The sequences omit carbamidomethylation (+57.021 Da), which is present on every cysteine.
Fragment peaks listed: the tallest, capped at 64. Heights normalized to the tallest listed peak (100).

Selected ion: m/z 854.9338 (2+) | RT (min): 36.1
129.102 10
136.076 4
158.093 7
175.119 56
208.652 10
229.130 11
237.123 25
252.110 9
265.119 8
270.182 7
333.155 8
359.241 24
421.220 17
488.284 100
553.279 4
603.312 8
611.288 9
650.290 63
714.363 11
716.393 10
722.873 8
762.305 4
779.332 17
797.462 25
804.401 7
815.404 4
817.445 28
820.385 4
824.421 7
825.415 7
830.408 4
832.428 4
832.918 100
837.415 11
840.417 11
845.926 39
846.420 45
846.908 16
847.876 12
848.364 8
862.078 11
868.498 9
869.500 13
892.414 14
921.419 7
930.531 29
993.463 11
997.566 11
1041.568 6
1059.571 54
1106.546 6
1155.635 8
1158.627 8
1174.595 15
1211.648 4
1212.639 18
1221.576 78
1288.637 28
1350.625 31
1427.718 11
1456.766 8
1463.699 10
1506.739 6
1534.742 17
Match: TYRNDEITLDEIAR [99%]
Modified residues: none
Intensity explained: 70%
Precursor neutral mass: 1707.853 Da
Peaks accounted for: y1+ 175.119, y3+ 359.241, y4+ 488.284, y5+ 603.312, y6+ 716.393, y7+ 817.445, y8+ 930.531, y9+ 1059.571, y10+ 1174.595, y11+ 1288.637, y12++ 722.873, y13++ 804.401, b2+ 265.119, b3+ 421.220, b5+ 650.290, b6+ 779.332, b7+ 892.414, b8+ 993.463, b9+ 1106.546, b10+ 1221.576, b10++ 611.288, b11+ 1350.625, b12+ 1463.699, b13+ 1534.742, y1-NH3+ 158.093, y2-NH3+ 229.130, y9-H2O+ 1041.568, y12-NH3+ 1427.718, y12-NH3++ 714.363, b6-NH3+ 762.305, a2+ 237.123, a13+ 1506.739, precursor-H2O++ 845.926, precursor-NH3++ 846.420, imm. Y 136.076

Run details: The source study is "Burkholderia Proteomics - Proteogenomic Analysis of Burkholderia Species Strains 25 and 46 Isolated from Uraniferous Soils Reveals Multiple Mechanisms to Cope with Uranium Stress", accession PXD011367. In terms of species, the sample is from Burkholderia sp. H5.7(2011). Sample conditions: strain: SRS-46; genome: SAMN08567954; material: cells; treatment: untreated (no uranium); dose: 0 µM uranium; time: 1 day; medium: 4 M medium with 0.04% yeast extract. Protease used: trypsin. The mass spectrometer was Q Exactive.